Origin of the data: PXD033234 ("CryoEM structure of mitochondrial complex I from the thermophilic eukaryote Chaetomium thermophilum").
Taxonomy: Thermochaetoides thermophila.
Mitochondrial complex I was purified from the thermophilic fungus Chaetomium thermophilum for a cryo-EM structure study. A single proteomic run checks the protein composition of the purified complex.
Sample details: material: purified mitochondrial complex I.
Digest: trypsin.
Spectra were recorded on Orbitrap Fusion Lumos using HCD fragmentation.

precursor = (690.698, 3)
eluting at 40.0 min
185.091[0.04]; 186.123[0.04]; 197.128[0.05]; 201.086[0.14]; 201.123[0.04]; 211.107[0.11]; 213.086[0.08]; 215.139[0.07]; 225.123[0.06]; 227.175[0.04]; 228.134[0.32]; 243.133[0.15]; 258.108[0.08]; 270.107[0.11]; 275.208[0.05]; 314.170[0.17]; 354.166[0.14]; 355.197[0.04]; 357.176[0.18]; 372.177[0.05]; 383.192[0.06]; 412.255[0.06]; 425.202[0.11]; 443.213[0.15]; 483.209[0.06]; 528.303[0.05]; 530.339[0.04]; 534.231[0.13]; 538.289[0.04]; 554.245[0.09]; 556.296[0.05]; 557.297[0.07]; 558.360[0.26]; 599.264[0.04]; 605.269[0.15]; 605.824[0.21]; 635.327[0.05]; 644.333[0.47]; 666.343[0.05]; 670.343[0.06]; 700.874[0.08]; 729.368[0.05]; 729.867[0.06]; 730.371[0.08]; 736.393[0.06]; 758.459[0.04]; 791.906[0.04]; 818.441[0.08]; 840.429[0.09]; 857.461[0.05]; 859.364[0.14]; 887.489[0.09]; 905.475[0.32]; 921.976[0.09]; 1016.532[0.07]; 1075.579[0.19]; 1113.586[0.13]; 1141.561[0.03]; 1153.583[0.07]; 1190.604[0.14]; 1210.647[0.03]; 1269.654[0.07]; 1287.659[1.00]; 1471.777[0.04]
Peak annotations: 275.208 y(2); 558.360 y(5); 818.441 y(7); 905.475 y(8); 1075.579 y(10); 538.289 y(10)(2+); 1190.604 y(11); 1287.659 y(12); 644.333 y(12)(2+); 700.874 y(13)(2+); 1471.777 y(14); 736.393 y(14)(2+); 857.461 y(16)(2+); 921.976 y(17)(2+); 228.134 b(2); 357.176 b(3); 670.343 b(6); 1269.654 y(12)-18; 635.327 y(12)-18(2+); 791.906 y(15)-18(2+); 211.107 b(2)-17; 185.091 int. PS; 201.086 int. EA; 201.123 int. LS; 213.086 int. PD; 215.139 int. EL-28; 225.123 int. EL-18; 243.133 int. EL; 258.108 int. QE; 270.107 int. PDG; 314.170 int. LEA; 354.166 int. ELE-18; 372.177 int. ELE; 383.192 int. LPDG; 412.255 int. PSVK; 443.213 int. ELEA; 599.264 int. PDGLSE
Candidate peptides: {"VQELEALPDGLSEMPSVKK": "99%"}
PTMs: none
Calculated monoisotopic mass: 2069.0715 Da
Explained intensity: 71%
Bonds covered: 11 of 18
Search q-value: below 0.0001
Protein's organism: Chaetomium thermophilum
Observed mass: 2069.072 Da
Residues whose order the peaks leave open: V1-Q2, L4-E5, G10-L11, E13-M14, P15-V17